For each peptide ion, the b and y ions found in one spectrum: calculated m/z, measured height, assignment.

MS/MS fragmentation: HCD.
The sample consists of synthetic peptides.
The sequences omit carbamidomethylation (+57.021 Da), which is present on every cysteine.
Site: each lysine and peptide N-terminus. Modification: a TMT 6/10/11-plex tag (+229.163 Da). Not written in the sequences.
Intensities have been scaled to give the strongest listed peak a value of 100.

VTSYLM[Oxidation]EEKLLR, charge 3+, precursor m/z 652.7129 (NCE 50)
m/z:175.119 | h:100 | assignment:y1;
m/z:288.203 | h:11 | assignment:y2;
m/z:329.239 | h:57 | assignment:b1;
m/z:379.776 | h:7 | assignment:y4 2+;
m/z:401.287 | h:8 | assignment:y3;
m/z:430.286 | h:43 | assignment:b2;
m/z:444.297 | h:5 | assignment:y5 2+;
m/z:508.819 | h:2 | assignment:y6 2+;
m/z:517.318 | h:73 | assignment:b3;
m/z:680.382 | h:38 | assignment:b4;
m/z:758.545 | h:5 | assignment:y4;
m/z:793.466 | h:17 | assignment:b5;
m/z:887.588 | h:4 | assignment:y5;
m/z:1016.630 | h:3 | assignment:y6

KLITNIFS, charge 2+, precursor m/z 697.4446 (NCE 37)
m/z:253.118 | h:6 | assignment:y2;
m/z:457.826 | h:21 | assignment:b4 2+;
m/z:514.847 | h:100 | assignment:b5 2+;
m/z:571.389 | h:22 | assignment:b6 2+;
m/z:587.428 | h:5 | assignment:b1;
m/z:644.923 | h:3 | assignment:b7 2+;
m/z:700.512 | h:4 | assignment:b2;
m/z:813.596 | h:3 | assignment:b3;
m/z:914.644 | h:2 | assignment:b4;
m/z:1028.687 | h:10 | assignment:b5;
m/z:1141.771 | h:1 | assignment:b6

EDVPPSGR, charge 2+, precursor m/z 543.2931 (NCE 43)
m/z:175.119 | h:25 | assignment:y1;
m/z:232.140 | h:4 | assignment:y2;
m/z:319.172 | h:2 | assignment:y3;
m/z:359.213 | h:13 | assignment:b1;
m/z:416.225 | h:8 | assignment:y4;
m/z:474.240 | h:100 | assignment:b2;
m/z:513.278 | h:40 | assignment:y5;
m/z:573.308 | h:62 | assignment:b3;
m/z:612.346 | h:59 | assignment:y6;
m/z:670.361 | h:4 | assignment:b4;
m/z:727.373 | h:6 | assignment:y7;
m/z:854.446 | h:2 | assignment:b6